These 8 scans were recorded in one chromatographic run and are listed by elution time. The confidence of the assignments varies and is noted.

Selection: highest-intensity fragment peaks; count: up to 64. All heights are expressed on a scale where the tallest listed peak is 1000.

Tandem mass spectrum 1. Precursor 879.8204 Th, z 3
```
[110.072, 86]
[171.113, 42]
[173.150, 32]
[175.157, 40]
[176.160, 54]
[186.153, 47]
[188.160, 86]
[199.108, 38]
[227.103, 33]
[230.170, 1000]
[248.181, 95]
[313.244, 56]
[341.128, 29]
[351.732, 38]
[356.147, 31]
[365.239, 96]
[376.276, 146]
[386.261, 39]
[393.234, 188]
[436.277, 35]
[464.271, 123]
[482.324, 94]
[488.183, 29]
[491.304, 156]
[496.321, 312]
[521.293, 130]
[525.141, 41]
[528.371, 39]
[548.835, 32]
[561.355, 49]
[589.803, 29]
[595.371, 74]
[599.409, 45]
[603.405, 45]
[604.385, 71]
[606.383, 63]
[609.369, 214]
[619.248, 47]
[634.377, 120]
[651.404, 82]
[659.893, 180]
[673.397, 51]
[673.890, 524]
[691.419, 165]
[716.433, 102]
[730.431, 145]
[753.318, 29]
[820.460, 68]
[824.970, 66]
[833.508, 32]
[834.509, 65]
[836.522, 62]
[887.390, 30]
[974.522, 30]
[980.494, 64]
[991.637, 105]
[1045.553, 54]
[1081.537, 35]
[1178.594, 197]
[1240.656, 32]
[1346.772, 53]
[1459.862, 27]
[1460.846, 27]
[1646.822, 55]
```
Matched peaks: {"491.304": "y2", "604.385": "y3", "691.419": "y4", "820.460": "y5", "980.494": "y6", "1081.537": "y7", "1178.594": "y8", "589.803": "y8++", "1646.822": "y12", "393.234": "b1", "464.271": "b2", "521.293": "b3", "634.377": "b4", "991.637": "b5", "496.321": "b5++", "609.369": "b7++", "1346.772": "b8", "673.890": "b8++", "1459.862": "b9", "730.431": "b9++", "365.239": "a1", "436.277": "a2", "606.383": "a4", "171.113": "internal-GL", "199.108": "internal-PT", "227.103": "internal-PE", "356.147": "internal-PEE", "488.183": "internal-PTC(cam)E", "528.371": "internal-GLK(tmt)", "599.409": "internal-AGLK(tmt)", "230.170": "intact tag"}
Shortlist:
1. (tmt)-YAGLK(tmt)PEELPTC(cam)ESLK(tmt)D (prob. 99%)
Molecular formula: C109[13C]12H196N23[15N]3O36S
Explained intensity: 68%
Backbone bonds with an ion: 14 of 16
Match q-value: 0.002
Organism: Mus musculus

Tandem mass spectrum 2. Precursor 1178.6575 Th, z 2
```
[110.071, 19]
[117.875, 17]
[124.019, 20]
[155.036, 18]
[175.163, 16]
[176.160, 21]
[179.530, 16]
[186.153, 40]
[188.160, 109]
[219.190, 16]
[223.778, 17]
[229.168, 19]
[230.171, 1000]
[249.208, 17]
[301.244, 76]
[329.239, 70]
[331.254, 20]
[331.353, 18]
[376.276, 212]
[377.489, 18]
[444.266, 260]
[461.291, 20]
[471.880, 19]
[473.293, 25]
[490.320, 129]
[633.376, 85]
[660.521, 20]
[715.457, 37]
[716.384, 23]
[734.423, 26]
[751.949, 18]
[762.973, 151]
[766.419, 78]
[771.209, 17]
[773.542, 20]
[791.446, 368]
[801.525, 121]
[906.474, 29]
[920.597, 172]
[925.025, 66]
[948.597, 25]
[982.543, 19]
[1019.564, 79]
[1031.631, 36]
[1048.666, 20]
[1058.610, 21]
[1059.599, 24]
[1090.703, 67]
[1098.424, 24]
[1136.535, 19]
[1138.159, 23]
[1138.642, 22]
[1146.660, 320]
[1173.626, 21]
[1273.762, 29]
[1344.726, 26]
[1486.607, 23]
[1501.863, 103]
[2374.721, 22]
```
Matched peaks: {"376.276": "y1", "490.320": "y2", "633.376": "y3", "734.423": "y4", "791.446": "y5", "906.474": "y6", "1019.564": "y7", "329.239": "b1", "444.266": "b2", "801.525": "b3", "948.597": "b4", "473.293": "y2-NH3", "1344.726": "y10-CH4SO", "1031.631": "b5-CH4SO", "1273.762": "b7-CH4SO", "1501.863": "b9-CH4SO", "301.244": "a1", "920.597": "a4", "1146.660": "p-CH4SO++", "230.171": "intact tag"}
Shortlist:
1. (tmt)-VDK(tmt)FM(ox)IELDGTE(me)NK(tmt) (prob. 90%)
Molecular formula: C96[13C]12H177N20[15N]3O32S
Explained intensity: 73%
Backbone bonds with an ion: 11 of 13
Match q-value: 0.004
Organism: Mus musculus

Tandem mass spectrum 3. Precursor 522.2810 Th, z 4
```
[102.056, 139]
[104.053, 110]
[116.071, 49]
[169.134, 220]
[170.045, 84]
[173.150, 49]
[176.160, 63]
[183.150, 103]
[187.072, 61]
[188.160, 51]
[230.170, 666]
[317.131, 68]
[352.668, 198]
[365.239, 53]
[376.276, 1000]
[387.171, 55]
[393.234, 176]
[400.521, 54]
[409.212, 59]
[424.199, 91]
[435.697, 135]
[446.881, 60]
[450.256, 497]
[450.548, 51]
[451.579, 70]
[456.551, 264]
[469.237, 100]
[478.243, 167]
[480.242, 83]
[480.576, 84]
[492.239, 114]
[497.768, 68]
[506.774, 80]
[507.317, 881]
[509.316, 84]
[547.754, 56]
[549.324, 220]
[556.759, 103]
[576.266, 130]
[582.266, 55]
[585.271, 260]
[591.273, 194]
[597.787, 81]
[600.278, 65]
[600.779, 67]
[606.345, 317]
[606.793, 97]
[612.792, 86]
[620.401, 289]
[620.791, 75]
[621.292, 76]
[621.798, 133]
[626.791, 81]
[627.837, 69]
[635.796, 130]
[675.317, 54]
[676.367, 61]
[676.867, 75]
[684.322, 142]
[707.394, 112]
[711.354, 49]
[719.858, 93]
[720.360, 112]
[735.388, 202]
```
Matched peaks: {"376.276": "y1", "507.317": "y2", "620.401": "y3", "627.837": "y9++", "676.367": "y10++", "393.234": "b1", "450.256": "b2", "549.324": "b3", "606.345": "b4", "735.388": "b5", "365.239": "a1", "707.394": "a5", "187.072": "internal-GE", "102.056": "immonium E", "104.053": "immonium M", "230.170": "intact tag", "676.867": "y10++ iso1"}
Shortlist:
1. (tmt)-YGVGEPLESAPVLMK(tmt) with a calcium ion in place of two protons (+37.947 Da); the site is not settled (prob. 90%)
Organism: Mus musculus

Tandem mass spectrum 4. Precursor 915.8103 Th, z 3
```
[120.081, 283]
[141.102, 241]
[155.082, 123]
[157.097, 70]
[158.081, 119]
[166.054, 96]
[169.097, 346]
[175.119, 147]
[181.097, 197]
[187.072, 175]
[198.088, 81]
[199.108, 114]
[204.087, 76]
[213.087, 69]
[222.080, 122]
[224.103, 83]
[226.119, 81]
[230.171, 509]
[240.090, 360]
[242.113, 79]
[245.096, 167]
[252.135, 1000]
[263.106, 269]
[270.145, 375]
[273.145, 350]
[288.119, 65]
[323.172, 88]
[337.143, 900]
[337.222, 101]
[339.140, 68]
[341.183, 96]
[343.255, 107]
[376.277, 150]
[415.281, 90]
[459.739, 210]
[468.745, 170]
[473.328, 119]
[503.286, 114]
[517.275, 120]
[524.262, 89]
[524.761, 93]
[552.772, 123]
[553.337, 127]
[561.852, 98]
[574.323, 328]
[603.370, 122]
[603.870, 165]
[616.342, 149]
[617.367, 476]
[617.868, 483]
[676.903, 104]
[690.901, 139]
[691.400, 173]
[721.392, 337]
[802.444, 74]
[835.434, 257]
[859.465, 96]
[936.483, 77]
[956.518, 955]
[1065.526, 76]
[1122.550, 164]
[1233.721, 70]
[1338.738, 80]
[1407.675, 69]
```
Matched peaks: {"175.119": "y1", "517.275": "y4", "616.342": "y5", "802.444": "y7", "859.465": "y8", "956.518": "y9", "1338.738": "y13", "343.255": "b1", "503.286": "b2", "574.323": "b3", "721.392": "b4", "835.434": "b5", "936.483": "b6", "1065.526": "b7", "1122.550": "b8", "1407.675": "b11", "224.103": "internal-PGS-H2O", "242.113": "internal-PGS", "252.135": "internal-PAT-H2O", "270.145": "internal-PAT", "288.119": "internal-TEG", "341.183": "internal-PGSV", "120.081": "immonium F", "230.171": "intact tag"}
Shortlist:
1. (tmt)-IC(cam)AFNTEGVGEPATIPGSVVAQE(me)R (prob. 85%)
2. something else (prob. 15%)
Molecular formula: C116[13C]4H194N31[15N]O39S
Explained intensity: 44%
Backbone bonds with an ion: 15 of 23
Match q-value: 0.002
Organism: Mus musculus

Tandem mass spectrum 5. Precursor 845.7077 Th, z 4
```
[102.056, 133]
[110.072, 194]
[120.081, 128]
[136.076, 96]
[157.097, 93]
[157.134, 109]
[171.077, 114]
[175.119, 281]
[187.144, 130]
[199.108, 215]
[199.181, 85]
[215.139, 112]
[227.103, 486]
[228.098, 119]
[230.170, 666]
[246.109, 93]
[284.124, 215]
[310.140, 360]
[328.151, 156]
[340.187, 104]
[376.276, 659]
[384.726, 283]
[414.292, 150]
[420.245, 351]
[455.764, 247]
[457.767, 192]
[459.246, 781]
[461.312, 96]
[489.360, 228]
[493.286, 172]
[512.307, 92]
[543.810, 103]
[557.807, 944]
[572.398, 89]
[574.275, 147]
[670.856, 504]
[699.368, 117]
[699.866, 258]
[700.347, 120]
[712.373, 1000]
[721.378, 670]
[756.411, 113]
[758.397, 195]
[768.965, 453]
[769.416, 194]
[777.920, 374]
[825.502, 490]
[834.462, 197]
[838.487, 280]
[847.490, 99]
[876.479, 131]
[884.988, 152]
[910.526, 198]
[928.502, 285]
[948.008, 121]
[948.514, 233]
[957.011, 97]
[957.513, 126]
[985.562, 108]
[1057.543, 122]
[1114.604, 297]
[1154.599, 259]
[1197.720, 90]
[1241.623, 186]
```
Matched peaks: {"175.119": "y1", "459.246": "y3", "574.275": "y4", "758.397": "y6", "928.502": "y8", "1057.543": "y9", "1154.599": "y10", "1241.623": "y11", "457.767": "b7++", "985.562": "b8", "493.286": "b8++", "1114.604": "b9", "557.807": "b9++", "670.856": "b11++", "721.378": "b12++", "777.920": "b13++", "834.462": "b14++", "884.988": "b15++", "957.011": "b17++", "712.373": "b12-H2O++", "876.479": "b15-NH3++", "948.008": "b17-H2O++", "187.144": "internal-TI-CO", "199.108": "internal-EP-CO", "215.139": "internal-TI", "227.103": "internal-EP", "228.098": "internal-TSG-H2O", "246.109": "internal-TSG", "284.124": "internal-PEG", "310.140": "internal-PET-H2O", "328.151": "internal-PET", "102.056": "immonium E", "110.072": "immonium H", "120.081": "immonium F", "230.170": "intact tag", "948.514": "b17-H2O++ iso1", "957.513": "b17++ iso1"}
Shortlist:
1. (tmt)-RASLEAGAEPETIITSGLISPEGLAIDHFR (prob. 99%)
Molecular formula: C146[13C]4H244N39[15N]O48
Explained intensity: 67%
Backbone bonds with an ion: 17 of 29
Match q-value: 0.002

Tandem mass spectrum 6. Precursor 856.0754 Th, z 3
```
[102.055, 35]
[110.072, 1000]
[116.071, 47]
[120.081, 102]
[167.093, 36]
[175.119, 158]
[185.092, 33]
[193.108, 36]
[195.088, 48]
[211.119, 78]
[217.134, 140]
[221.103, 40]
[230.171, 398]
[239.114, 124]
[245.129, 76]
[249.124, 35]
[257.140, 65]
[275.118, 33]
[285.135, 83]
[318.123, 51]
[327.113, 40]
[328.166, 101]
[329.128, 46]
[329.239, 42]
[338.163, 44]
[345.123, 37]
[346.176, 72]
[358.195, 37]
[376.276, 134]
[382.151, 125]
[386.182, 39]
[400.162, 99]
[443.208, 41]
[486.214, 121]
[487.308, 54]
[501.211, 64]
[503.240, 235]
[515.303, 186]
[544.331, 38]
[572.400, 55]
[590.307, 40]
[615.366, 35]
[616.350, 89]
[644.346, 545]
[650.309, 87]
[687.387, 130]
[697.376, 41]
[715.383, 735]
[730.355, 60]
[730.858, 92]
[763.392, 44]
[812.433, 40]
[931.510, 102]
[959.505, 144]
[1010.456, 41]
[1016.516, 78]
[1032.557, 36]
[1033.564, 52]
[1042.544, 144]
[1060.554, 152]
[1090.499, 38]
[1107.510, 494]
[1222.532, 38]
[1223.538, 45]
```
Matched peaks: {"175.119": "y1", "503.240": "y4", "650.309": "y5", "763.392": "y6", "1010.456": "y8", "1107.510": "y9", "1222.532": "y10", "515.303": "b2", "644.346": "b3", "715.383": "b4", "358.195": "b4++", "812.433": "b5", "959.505": "b6", "1060.554": "b7", "730.355": "b10++", "318.123": "y2-NH3", "486.214": "y4-NH3", "697.376": "b4-H2O", "1042.544": "b7-H2O", "590.307": "b8-H2O++", "487.308": "a2", "616.350": "a3", "687.387": "a4", "931.510": "a6", "1032.557": "a7", "185.092": "internal-PS", "211.119": "internal-TH-CO", "217.134": "internal-PF-CO", "221.103": "internal-TH-H2O", "239.114": "internal-TH", "245.129": "internal-PF", "249.124": "internal-FT", "257.140": "internal-HF-CO", "285.135": "internal-HF", "327.113": "internal-PSC(cam)-H2O", "328.166": "internal-PFT-H2O", "329.128": "internal-PAC(cam)", "345.123": "internal-PSC(cam)", "346.176": "internal-PFT", "386.182": "internal-FTH", "400.162": "internal-HFD", "501.211": "internal-THFD", "102.055": "immonium E", "110.072": "immonium H", "120.081": "immonium F", "230.171": "intact tag", "730.858": "b10++ iso1", "1223.538": "y10 iso1"}
Shortlist:
1. (tmt)-GK(succ)EAPFTHFDPSC(cam)LFPAC(cam)R (prob. 90%)
Molecular formula: C112[13C]4H169N28[15N]O33S2
Explained intensity: 88%
Backbone bonds with an ion: 13 of 18
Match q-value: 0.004
Organism: Mus musculus

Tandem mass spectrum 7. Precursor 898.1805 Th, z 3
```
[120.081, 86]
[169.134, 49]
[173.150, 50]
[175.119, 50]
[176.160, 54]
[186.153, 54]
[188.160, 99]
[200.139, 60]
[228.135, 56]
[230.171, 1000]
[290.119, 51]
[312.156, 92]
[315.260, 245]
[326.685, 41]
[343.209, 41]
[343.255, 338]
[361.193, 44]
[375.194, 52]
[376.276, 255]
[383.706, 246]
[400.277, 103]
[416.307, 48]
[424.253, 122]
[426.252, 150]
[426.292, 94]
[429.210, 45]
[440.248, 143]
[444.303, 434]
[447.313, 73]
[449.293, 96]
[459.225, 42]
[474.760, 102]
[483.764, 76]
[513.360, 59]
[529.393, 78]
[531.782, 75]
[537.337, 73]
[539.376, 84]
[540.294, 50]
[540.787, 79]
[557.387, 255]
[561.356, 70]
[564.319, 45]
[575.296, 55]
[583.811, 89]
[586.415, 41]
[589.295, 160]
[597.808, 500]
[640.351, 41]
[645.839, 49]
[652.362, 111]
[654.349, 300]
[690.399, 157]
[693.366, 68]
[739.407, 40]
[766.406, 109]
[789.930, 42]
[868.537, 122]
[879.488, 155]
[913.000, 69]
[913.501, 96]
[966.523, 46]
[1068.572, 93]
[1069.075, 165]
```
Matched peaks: {"376.276": "y1", "447.313": "y2", "561.356": "y3", "690.399": "y4", "739.407": "y9++", "789.930": "y10++", "913.000": "y12++", "1068.572": "y15++", "343.255": "b1", "444.303": "b2", "557.387": "b3", "868.537": "b6", "426.292": "b2-H2O", "539.376": "b3-H2O", "315.260": "a1", "416.307": "a2", "529.393": "a3", "312.156": "internal-PVD", "459.225": "internal-PVDF", "120.081": "immonium F", "230.171": "intact tag", "913.501": "y12++ iso1", "1069.075": "y15++ iso1"}
Shortlist:
1. (tmt)-ITLPVDFVTAD(-h2o)K(tmt)FDENAK(tmt) (prob. 40%)
2. (tmt)-ITLPVDFVTADK(tmt)FD(-h2o)ENAK(tmt) (prob. 40%)
3. something else (prob. 20%)
Organism: Mus musculus

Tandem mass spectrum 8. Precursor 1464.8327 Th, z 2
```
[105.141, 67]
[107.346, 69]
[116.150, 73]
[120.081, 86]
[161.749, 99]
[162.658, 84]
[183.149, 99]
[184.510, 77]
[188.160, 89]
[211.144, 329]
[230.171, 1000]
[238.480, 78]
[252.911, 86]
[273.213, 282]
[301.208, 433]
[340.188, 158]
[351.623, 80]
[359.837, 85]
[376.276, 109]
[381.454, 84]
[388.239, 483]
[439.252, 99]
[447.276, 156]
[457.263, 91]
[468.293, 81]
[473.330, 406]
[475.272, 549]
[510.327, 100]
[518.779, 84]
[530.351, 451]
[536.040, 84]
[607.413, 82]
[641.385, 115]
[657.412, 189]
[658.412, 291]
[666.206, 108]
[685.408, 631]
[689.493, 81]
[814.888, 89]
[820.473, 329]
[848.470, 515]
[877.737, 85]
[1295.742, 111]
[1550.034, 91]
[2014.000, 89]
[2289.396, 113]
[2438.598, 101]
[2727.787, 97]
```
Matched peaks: {"376.276": "y1", "473.330": "y2", "530.351": "y3", "658.412": "y4", "1295.742": "y11", "301.208": "b1", "388.239": "b2", "475.272": "b3", "685.408": "b5", "848.470": "b6", "641.385": "y4-NH3", "457.263": "b3-H2O", "273.213": "a1", "447.276": "a3", "657.412": "a5", "820.473": "a6", "183.149": "internal-PL-CO", "211.144": "internal-PL", "340.188": "internal-PLE", "120.081": "immonium F", "230.171": "intact tag"}
Shortlist:
1. (tmt)-ASSPLYPLEVSFLPEAGLAVQGPK(tmt) (prob. 90%)
Molecular formula: C131[13C]8H220N28[15N]2O38
Explained intensity: 74%
Backbone bonds with an ion: 10 of 23
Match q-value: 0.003
Organism: Mus musculus

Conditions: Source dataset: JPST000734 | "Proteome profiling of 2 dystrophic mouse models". The biological material was derived from Mus musculus. Recorded for this sample: strain: C57BL/6 background; material: tibialis anterior muscle; health: mixed: healthy and Duchenne muscular dystrophy models; time: 16 weeks of age; multiplexed genotypes: wild type, mdx, mdx52 (3 mice each); fraction: IEF fraction 53. The protein sample was treated with trypsin for digestion. The mass spectrometer used was Q Exactive, with HCD as the fragmentation method.